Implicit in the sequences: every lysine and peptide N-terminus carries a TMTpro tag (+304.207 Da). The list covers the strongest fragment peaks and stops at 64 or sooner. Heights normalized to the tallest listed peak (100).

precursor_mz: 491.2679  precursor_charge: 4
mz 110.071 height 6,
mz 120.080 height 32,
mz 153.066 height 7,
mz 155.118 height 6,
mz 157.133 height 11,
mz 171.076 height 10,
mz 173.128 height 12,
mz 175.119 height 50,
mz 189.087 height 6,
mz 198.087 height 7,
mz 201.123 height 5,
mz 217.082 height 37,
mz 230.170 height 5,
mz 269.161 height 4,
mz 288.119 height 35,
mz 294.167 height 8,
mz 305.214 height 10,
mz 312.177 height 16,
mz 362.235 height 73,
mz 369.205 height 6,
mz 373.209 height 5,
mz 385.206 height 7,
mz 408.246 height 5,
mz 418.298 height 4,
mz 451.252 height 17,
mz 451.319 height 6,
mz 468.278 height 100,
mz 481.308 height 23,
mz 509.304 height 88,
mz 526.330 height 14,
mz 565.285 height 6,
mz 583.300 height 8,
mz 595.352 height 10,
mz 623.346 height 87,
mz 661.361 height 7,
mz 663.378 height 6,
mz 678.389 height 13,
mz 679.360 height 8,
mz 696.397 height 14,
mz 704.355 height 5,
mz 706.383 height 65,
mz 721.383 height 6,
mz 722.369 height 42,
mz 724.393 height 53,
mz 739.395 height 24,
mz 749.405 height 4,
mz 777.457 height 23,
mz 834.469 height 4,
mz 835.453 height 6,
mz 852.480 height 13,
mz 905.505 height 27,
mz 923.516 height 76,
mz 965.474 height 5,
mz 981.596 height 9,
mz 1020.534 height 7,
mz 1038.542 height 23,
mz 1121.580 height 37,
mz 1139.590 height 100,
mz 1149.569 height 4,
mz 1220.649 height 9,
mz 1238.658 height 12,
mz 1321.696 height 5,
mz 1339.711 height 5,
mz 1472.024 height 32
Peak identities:
* 175.119 = y1+
* 468.278 = y3+
* 583.300 = y4+
* 739.395 = y6+
* 852.480 = y7+
* 923.516 = y8+
* 1038.542 = y9+
* 1139.590 = y10+
* 1238.658 = y11+
* 1339.711 = y12+
* 362.235 = b1+
* 509.304 = b2+
* 623.346 = b3+
* 724.393 = b4+
* 451.252 = y3-NH3+
* 721.383 = y6-H2O+
* 722.369 = y6-NH3+
* 834.469 = y7-H2O+
* 835.453 = y7-NH3+
* 905.505 = y8-H2O+
* 1020.534 = y9-H2O+
* 1121.580 = y10-H2O+
* 1220.649 = y11-H2O+
* 1321.696 = y12-H2O+
* 706.383 = b4-H2O+
* 481.308 = a2+
* 595.352 = a3+
* 696.397 = a4+
* 173.128 = TV-CO internal
* 189.087 = TD-CO internal
* 201.123 = TV internal
* 217.082 = TD internal
* 288.119 = TDA internal
* 294.167 = HR internal
* 385.206 = IGVD internal
* 110.071 = H immonium
* 120.080 = F immonium
* 305.214 = tag ion
Top candidate: GFNTVTDAIGVDHRR (0.99)
Chemical formula: C78[13C]7H137N25[15N]2O26
Explained intensity: 83%
Bonds covered: 12 of 14
Observed mass: 1961.042 Da
Order not shown by the fragments: G10-V11, H13-R14

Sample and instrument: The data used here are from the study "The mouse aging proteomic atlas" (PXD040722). Sample organism: Mus musculus. Sample conditions: strain: C57BL/6J; genotype: wild type; mixed in run: ages 6, 15, 24 and 30 months. The proteins were cleaved with trypsin. The mass spectrometer used for acquisition was Orbitrap Fusion Lumos.